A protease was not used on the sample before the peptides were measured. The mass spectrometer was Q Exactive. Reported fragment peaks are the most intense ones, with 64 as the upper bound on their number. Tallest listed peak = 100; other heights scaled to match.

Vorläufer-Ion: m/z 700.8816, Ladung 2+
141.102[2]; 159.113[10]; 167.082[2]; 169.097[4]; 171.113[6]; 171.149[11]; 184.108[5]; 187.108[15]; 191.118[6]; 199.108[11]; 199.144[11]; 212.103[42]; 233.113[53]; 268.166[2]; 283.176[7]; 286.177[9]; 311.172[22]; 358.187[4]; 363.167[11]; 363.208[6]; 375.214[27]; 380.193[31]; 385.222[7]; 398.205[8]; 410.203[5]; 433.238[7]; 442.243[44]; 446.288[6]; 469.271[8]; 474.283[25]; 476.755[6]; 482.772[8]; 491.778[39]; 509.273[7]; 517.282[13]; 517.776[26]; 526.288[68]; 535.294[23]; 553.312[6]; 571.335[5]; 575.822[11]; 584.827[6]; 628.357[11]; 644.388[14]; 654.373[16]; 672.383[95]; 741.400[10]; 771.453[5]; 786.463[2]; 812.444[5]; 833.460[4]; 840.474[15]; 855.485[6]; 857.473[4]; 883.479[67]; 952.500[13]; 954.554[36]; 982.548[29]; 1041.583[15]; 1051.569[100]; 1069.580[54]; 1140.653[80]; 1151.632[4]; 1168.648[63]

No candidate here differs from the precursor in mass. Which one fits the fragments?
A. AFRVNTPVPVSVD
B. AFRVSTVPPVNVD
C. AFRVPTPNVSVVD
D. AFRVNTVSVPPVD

C; AFRVPTPNVSVVD.

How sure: very strong
Identified fragments: 159.11 is int. VS-28 | 169.10 is int. VS-18 | 171.11 is int. PT-28 | 171.15 is int. VV-28 | 184.11 is int. PN-28 | 187.11 is int. VS | 191.12 is a2 | 199.11 is int. PT | 199.14 is int. VV | 212.10 is int. PN | 233.11 is y2 | 268.17 is int. VSV-18 | 286.18 is int. VSV | 311.17 is int. PNV | 358.19 is b3-17 | 375.21 is b3 | 385.22 is b7^2 | 398.21 is int. PNVS | 410.20 is int. PTPN | 433.24 is b8-18^2 | 442.24 is b8^2 | 446.29 is a4 | 474.28 is b4 | 482.77 is b9-18^2 | 491.78 is b9^2 | 509.27 is int. PTPNV | 526.29 is b10-18^2 | 535.29 is b10^2 | 571.34 is b5 | 575.82 is b11-18^2 | 584.83 is b11^2 | 644.39 is a6 | 654.37 is b6-18 | 672.38 is b6 | 855.49 is a8 | 883.48 is b8 | 954.55 is a9 | 982.55 is b9 | 1041.58 is a10 | 1051.57 is b10-18 | 1069.58 is b10 | 1140.65 is a11 | 1151.63 is b11-17 | 1168.65 is b11